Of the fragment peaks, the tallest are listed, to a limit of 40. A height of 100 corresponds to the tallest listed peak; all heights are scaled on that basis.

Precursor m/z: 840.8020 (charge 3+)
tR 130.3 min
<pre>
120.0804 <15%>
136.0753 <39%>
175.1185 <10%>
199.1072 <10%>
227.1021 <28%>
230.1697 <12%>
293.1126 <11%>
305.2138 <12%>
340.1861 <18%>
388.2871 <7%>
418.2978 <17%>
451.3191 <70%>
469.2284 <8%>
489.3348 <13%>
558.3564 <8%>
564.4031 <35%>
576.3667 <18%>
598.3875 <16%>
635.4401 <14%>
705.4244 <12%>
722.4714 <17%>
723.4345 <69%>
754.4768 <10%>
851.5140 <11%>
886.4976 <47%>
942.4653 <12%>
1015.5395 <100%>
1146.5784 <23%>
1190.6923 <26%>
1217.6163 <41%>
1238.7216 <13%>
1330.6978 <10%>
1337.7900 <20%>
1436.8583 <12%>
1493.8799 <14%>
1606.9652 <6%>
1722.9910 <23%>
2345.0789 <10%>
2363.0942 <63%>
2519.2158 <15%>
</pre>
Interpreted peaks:
- 451.32: y1 +K[TMTpro]
- 564.40: y2 +I
- 635.44: y3 +A
- 722.47: y4 +S
- 851.51: y5 +E
- 1190.69: y8 +PEL
- 418.30: b1 +[TMTpro]-L
- 489.33: b2 +A
- 576.37: b3 +S
- 723.43: b4 +F
- 886.50: b5 +Y
- 1015.54: b6 +E
- 1146.58: b7 +M
- 1217.62: b8 +A
- 1330.70: b9 +I
- 558.36: b3-18
- 705.42: b4-18
- 199.11: int(PE-28)
- 227.10: int(PE)
- 293.11: int(YE)
- 340.19: int(IPE)
- 469.23: int(PELE)
- 120.08: imm F
- 136.08: imm Y
- 305.21: tag ion
Interpretation: [TMTpro]-LASFYEMAIPELESAIK[TMTpro]
Assignment confidence: confident
Also possible: nothing close
Modified residues: a TMTpro tag on the N-terminus and a TMTpro tag on K17
Formula: C104[13C]14H188N20[15N]4O33S
Theoretical neutral mass: 2519.3842 Da
Mass error: -0.0 ppm
Protein's organism: Mus musculus
Neutral mass: 2519.384 Da
Order not fixed by the main ion series: P10-L12

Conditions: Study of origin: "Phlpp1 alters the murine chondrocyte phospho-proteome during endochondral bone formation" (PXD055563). Species: Mus musculus. Recorded for this sample: material: chondrocytes; extract: total protein (unenriched); fraction: 12. The protease used was trypsin. The measurements were made on Orbitrap Fusion Lumos.